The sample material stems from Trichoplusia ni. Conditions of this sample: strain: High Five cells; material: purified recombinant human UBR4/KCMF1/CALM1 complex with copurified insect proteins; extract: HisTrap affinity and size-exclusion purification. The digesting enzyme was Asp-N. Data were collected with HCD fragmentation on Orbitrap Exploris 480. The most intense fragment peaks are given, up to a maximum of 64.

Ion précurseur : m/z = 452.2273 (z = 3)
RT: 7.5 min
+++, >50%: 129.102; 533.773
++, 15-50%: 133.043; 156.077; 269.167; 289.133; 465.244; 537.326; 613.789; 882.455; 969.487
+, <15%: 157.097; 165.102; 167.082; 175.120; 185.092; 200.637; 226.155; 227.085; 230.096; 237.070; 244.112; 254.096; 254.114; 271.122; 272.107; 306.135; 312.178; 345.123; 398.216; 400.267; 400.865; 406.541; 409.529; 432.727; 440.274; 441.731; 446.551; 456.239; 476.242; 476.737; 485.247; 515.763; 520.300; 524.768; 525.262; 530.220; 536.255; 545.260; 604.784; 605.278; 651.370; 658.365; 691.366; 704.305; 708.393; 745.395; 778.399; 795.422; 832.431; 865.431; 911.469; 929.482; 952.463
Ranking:
1) KC[Carbamidomethyl]PSSSGNPKRH - 99%
Mods: carbamidomethylation on C2; Molecular formula: C54H91N21O18S; Calculated mass: 1353.6572 Da; Precursor mass error: +2.1 ppm; Share of listed intensity explained: 68%; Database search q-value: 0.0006; Measured neutral mass: 1353.660 Da
What each peak is:
| m/z | ion |
|---|---|
| 156.077 | y1 |
| 312.178 | y2 |
| 440.274 | y3 |
| 537.326 | y4 |
| 269.167 | y4²⁺ |
| 651.370 | y5 |
| 708.393 | y6 |
| 795.422 | y7 |
| 398.216 | y7²⁺ |
| 882.455 | y8 |
| 441.731 | y8²⁺ |
| 969.487 | y9 |
| 485.247 | y9²⁺ |
| 533.773 | y10²⁺ |
| 613.789 | y11²⁺ |
| 409.529 | y11³⁺ |
| 289.133 | b2 |
| 704.305 | b7 |
| 520.300 | y4-NH3 |
| 691.366 | y6-NH3 |
| 778.399 | y7-NH3 |
| 865.431 | y8-NH3 |
| 432.727 | y8-H2O²⁺ |
| 952.463 | y9-NH3 |
| 476.242 | y9-H2O²⁺ |
| 476.737 | y9-NH3²⁺ |
| 524.768 | y10-H2O²⁺ |
| 525.262 | y10-NH3²⁺ |
| 604.784 | y11-H2O²⁺ |
| 605.278 | y11-NH3²⁺ |
| 271.122 | b2-H2O |
| 272.107 | b2-NH3 |
| 446.551 | parent-NH3³⁺ |
| 157.097 | int. PS-CO |
| 167.082 | int. PS-H2O |
| 185.092 | int. PS |
| 226.155 | int. PK |
| 345.123 | int. C[Carbamidomethyl]PS |
| 530.220 | int. PSSSGN |
| 133.043 | imm C(cam) |